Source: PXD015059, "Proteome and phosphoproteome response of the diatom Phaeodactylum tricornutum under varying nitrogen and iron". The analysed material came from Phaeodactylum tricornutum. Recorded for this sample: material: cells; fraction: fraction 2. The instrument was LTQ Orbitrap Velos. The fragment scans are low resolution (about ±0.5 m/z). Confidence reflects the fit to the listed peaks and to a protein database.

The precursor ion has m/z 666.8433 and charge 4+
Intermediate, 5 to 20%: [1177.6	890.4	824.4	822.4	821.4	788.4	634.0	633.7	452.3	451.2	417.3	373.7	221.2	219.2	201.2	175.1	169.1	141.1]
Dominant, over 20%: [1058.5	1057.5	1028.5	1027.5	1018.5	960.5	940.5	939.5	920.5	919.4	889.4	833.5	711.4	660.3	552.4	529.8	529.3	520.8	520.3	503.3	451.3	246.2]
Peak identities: nothing assigned
Matches: not identified
Neutral mass: 2663.344 Da